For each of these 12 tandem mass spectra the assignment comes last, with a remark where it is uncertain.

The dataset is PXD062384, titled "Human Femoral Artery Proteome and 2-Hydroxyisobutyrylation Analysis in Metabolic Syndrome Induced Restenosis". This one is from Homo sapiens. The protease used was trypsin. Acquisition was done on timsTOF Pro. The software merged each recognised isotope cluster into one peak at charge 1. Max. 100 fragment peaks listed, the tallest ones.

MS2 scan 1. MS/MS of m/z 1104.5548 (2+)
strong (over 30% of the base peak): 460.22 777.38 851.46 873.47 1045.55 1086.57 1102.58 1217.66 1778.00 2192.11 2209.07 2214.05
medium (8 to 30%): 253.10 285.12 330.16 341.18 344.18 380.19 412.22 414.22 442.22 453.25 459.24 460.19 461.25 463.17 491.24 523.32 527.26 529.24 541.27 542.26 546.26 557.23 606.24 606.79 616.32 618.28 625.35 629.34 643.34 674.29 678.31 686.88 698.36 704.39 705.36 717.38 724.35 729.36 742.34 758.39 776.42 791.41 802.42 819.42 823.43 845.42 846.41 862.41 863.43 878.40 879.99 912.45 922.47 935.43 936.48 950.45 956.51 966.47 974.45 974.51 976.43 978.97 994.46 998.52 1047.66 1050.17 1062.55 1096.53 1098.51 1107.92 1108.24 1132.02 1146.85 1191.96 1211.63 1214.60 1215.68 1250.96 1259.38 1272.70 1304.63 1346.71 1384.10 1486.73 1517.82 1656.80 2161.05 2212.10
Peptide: GMSLAMTGLMLGATGPTETQIK
P(correct): 0.85
Lower-ranked matches: none close
PTMs: none; Calculated mass: 2207.1000 Da
Matched peaks: b5-H2O 442.22; b5 460.22; b7-H2O 674.29; b9 862.41; y8 873.47; y9-H2O 956.51; y9 974.51; y10 1045.55; y11 1102.58; y12 1215.68; y13 1346.71

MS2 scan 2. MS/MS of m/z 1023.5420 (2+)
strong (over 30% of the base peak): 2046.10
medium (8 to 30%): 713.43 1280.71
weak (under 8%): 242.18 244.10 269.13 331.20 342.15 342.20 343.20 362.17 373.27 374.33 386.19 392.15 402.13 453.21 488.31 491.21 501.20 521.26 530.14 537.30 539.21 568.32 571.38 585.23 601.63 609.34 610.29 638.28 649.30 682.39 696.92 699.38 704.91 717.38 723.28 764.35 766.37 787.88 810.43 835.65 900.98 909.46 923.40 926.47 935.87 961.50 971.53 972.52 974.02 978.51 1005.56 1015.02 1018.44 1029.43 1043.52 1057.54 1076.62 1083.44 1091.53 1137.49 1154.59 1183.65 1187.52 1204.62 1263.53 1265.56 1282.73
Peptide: VFDEFKPLVEEPQN(+0.98)LIK
P(correct): 0.55
Lower-ranked matches: VFDEFKPLVEEPQ(+0.98)NLIK 0.05
Matched peaks, taking the likeliest candidate: y2-H2O 242.18; b3 362.17; y4 488.31; b4 491.21; a5 610.29; b5 638.28; y12++ 704.91; y6 713.43; b6 766.37; y16++ 974.02; parent-NH3++ 1015.02; y10 1183.65; b10 1204.62; y11 1280.71

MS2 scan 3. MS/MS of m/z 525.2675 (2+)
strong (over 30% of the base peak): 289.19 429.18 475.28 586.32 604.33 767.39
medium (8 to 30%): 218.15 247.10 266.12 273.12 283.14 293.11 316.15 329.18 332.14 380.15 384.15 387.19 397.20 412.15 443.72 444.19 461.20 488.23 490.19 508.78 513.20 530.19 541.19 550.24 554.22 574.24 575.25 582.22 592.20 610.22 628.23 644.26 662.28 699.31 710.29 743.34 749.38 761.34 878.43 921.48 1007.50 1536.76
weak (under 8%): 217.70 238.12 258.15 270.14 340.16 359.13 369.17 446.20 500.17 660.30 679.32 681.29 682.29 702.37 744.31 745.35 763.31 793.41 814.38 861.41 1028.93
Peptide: (+26.02)-QQYESVAAK
P(correct): 0.90
Lower-ranked matches: none close
PTMs: an acetaldehyde adduct on the N-terminus; Calculated mass: 1048.5189 Da
Matched peaks: y2 218.15; b2-NH3 266.12; b2 283.14; y3 289.19; YE internal 293.11; ESV internal 316.15; SVAA internal 329.18; YES internal 380.15; ESVA internal 387.19; b3-NH3 429.18; b3 446.20; y5 475.28; b4 575.25; y6-H2O 586.32; y6 604.33; b5-H2O 644.26; b5 662.28; b6-H2O 743.34; b6-NH3 744.31; y7-H2O 749.38; b6 761.34; y7 767.39; b7-H2O 814.38; y8-NH3 878.43

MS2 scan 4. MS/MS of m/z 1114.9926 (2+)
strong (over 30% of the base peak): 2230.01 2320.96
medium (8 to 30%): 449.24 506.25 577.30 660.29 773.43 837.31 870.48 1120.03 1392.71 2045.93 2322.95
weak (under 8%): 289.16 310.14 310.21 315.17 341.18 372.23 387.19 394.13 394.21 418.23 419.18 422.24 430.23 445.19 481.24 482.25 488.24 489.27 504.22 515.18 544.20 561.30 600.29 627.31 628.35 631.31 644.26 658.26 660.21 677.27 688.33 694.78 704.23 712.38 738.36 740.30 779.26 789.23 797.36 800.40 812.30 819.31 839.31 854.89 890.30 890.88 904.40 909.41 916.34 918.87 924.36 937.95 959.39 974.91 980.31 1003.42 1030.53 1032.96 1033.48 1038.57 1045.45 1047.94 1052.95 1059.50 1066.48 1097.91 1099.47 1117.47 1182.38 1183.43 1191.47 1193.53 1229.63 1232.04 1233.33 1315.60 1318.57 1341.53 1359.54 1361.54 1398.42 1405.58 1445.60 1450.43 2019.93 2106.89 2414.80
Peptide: KC(+57.02)C(+57.02)VEC(+57.02)PPC(+57.02)PAPPVAGPSVF
P(correct): 0.90
Lower-ranked matches: none close
PTMs: carbamidomethylation on C2, carbamidomethylation on C3, carbamidomethylation on C6 and carbamidomethylation on C9; Calculated mass: 2227.9887 Da
Matched peaks: GPSV internal 341.18; y4 449.24; y5-H2O 488.24; y5 506.25; C(+57.02)PPC(+57.02) internal 515.18; y6 577.30; b5 677.27; y8 773.43; b6-H2O 819.31; b6 837.31; y9 870.48; b16++ 890.88; b7-H2O 916.34; y11 1038.57; b11-H2O 1341.53; b11 1359.54; y14 1392.71; b19-H2O 2045.93

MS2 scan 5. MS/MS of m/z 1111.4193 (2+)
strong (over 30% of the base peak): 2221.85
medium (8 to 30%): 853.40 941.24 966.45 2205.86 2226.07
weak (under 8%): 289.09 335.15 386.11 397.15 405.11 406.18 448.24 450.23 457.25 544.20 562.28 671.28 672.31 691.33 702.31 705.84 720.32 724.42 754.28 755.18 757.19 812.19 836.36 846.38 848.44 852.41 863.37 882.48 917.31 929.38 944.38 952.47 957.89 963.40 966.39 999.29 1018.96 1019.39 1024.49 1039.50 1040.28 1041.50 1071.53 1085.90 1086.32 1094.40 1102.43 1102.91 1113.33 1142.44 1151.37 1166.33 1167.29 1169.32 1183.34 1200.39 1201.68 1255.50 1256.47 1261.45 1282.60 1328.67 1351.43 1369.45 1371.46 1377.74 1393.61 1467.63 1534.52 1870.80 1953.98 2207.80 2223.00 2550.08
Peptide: C(+119.00)EC(+57.02)QDGENQSVYQNLC(+57.02)R
P(correct): 0.85
Lower-ranked matches: none close
PTMs: cysteinylation on C1, carbamidomethylation on C3 and carbamidomethylation on C16; Calculated mass: 2220.8293 Da
Matched peaks: y2 335.15; y3 448.24; y4 562.28; b5 755.18; b6 812.19; y6-NH3 836.36; y6 853.40; b7 941.24; y7 952.47; y8 1039.50; parent-H2O++ 1102.43; parent-NH3++ 1102.91; b9-NH3 1166.33; b9 1183.34; b11-H2O 1351.43; b11 1369.45; y11-NH3 1393.61; y15 1870.80; parent 2221.85

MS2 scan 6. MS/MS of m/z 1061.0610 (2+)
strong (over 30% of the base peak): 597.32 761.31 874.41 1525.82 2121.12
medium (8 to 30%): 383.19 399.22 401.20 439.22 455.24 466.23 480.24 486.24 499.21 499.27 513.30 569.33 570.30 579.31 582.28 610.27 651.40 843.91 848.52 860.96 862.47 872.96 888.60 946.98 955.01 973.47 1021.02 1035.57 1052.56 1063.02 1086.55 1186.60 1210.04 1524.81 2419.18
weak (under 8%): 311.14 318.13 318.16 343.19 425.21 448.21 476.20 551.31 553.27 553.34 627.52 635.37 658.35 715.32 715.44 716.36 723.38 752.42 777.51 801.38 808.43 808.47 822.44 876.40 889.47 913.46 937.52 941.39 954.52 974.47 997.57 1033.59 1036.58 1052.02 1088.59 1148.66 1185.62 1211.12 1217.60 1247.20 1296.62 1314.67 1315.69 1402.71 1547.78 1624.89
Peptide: TLEGPVPLEVIVIDQNDNR
P(correct): 0.99
Lower-ranked matches: none close
PTMs: none; Calculated mass: 2120.1113 Da
Matched peaks: b4-H2O 383.19; b4 401.20; b5-H2O 480.24; a6 569.33; b6-H2O 579.31; b6 597.32; PVPLEV internal 635.37; y6 761.31; y15++ 860.96; y7 874.41; y16++ 889.47; y8 973.47; b10 1035.57; parent-NH3++ 1052.56; y9 1086.55; b11 1148.66; y10 1185.62; y11 1314.67; y13 1524.81; parent 2121.12

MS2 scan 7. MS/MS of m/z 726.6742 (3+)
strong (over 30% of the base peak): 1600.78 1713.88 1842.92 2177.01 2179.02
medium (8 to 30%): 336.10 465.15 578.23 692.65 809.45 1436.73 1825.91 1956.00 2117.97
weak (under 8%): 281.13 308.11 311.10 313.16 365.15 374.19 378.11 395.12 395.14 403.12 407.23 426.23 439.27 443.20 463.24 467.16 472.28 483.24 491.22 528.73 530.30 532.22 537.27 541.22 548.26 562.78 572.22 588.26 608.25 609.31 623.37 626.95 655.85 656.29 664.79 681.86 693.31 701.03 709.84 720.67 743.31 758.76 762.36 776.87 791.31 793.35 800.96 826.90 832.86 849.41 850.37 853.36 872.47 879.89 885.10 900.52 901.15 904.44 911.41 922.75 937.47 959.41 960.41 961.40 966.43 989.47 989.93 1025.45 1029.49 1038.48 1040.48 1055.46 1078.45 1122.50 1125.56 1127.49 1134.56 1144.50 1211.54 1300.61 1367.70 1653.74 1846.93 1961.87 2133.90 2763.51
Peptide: none found

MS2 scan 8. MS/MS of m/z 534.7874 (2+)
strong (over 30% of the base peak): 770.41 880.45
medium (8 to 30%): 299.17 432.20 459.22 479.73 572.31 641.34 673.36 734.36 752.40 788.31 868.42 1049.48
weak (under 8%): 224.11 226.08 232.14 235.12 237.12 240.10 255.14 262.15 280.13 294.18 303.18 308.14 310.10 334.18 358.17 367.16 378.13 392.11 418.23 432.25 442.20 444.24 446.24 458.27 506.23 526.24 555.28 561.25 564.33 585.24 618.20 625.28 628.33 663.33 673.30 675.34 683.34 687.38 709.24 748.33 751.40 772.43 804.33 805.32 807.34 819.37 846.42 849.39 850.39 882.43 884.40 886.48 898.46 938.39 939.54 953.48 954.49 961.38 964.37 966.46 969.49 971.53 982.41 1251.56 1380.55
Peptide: VAQPTITD(-18.01)NK
P(correct): 0.75
Lower-ranked matches: VAQPTIT(-18.01)DNK 0.10
Matched peaks, taking the likeliest candidate: b3 299.17; y3 358.17; y4-NH3 442.20; y4 459.22; y5-NH3 555.28; y5 572.31; y6 673.36; y7-H2O 752.40; y7 770.41; y8-H2O 880.45; y8 898.46; y9 969.49

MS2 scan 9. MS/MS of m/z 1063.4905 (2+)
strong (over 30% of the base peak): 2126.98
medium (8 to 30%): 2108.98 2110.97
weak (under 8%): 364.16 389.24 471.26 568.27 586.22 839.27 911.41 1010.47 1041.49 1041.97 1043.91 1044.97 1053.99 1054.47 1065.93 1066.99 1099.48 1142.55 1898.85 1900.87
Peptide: QVKDN(+0.98)ENVVN(+0.98)EYSSELEK
P(correct): 0.65
Lower-ranked matches: QVKDNEN(+0.98)VVN(+0.98)EYSSELEK 0.20
Matched peaks, taking the likeliest candidate: y3 389.24; b4 471.26; b5-H2O 568.27; b8-NH3 911.41; b9-NH3 1010.47; parent-H2O++ 1054.47; y9 1099.48; b10 1142.55; y16 1898.85

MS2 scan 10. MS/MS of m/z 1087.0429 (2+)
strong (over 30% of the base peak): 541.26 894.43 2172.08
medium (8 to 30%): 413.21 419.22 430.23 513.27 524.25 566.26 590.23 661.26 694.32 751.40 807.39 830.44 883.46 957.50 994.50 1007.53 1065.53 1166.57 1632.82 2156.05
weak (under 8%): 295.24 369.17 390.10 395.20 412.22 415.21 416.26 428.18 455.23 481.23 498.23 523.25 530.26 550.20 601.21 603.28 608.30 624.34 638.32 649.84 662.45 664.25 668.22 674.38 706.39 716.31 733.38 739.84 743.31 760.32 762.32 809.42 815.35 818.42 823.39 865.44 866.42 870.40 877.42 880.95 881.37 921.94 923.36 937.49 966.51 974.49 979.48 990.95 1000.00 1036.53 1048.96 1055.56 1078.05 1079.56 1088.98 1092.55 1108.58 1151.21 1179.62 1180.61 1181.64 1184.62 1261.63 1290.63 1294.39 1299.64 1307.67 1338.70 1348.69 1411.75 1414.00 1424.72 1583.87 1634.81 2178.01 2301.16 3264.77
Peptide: (+26.02)-LGTDQPLDQATISLQM(+15.99)GTNK
P(correct): 0.85
Lower-ranked matches: none close
PTMs: an acetaldehyde adduct on the N-terminus and oxidation on M16; Calculated mass: 2172.0732 Da
Matched peaks: b4-H2O 395.20; b4 413.21; y4 419.22; a5 513.27; b5-H2O 523.25; b5 541.26; y5 566.26; b6 638.32; y6 694.32; b7-H2O 733.38; b7 751.40; y7 807.39; y8-CH4SO 830.44; b8 866.42; y8-NH3 877.42; y16++ 880.95; y8 894.43; b9 994.50; y9 1007.53; b10 1065.53; parent-H2O++ 1078.05; y10 1108.58; b11 1166.57; y11 1179.62; b12-H2O 1261.63; y12-NH3 1290.63; y12 1307.67; b13-H2O 1348.69; y15 1632.82

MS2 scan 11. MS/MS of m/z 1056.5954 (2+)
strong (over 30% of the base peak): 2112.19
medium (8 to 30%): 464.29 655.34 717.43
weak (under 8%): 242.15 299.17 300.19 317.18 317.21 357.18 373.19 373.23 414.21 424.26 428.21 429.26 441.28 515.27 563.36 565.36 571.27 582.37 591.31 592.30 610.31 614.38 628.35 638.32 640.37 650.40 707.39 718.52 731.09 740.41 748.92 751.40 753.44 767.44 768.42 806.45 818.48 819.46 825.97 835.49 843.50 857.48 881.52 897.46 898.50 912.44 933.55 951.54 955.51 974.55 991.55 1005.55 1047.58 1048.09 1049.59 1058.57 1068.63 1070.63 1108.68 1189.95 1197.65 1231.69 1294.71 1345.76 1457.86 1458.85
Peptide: NALQ(+0.98)NIILYHLTPGVFIGK
P(correct): 0.85
Lower-ranked matches: N(+0.98)ALQNIILYHLTPGVFIGK 0.10
PTMs: deamidation on Q4; Calculated mass: 2111.1779 Da
Matched peaks, taking the likeliest candidate: b3 299.17; y3-NH3 300.19; y3 317.21; LQ(+0.98)N internal 357.18; b4 428.21; y4 464.29; y5 563.36; b10++ 591.31; b6-NH3 638.32; b6 655.34; y7 717.43; b7-NH3 751.40; b7 768.42; y8 818.48; b8 881.52; b16++ 898.50; b18-H2O++ 974.55; parent-H2O++ 1047.58; parent-NH3++ 1048.09; y10 1068.63; y11 1231.69; b11 1294.71; y13 1457.86; parent 2112.19

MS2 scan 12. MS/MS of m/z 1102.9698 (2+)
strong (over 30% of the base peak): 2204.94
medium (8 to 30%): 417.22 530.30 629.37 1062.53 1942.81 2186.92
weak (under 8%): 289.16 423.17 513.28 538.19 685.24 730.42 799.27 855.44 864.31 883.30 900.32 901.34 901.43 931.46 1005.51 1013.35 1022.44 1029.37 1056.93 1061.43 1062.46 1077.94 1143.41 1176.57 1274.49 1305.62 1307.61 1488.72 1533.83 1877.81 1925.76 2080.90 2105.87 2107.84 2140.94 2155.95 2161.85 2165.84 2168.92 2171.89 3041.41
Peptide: VYC(+57.02)DM(+15.99)NTENGGW(+31.99)TVIQNR
P(correct): 0.90
Lower-ranked matches: none close
PTMs: carbamidomethylation on C3, oxidation on M5 and dioxidation on W12; Calculated mass: 2203.9263 Da
Matched peaks: y2 289.16; y3 417.22; b3 423.17; y4-NH3 513.28; y4 530.30; b4 538.19; y5 629.37; b5 685.24; y6 730.42; b6 799.27; b7-NH3 883.30; b7 900.32; y7-NH3 931.46; y8 1005.51; b8 1029.37; y9 1062.53; b9 1143.41; y10 1176.57; y11 1305.62; y16-NH3 1925.76; y16 1942.81; y17 2105.87; parent 2204.94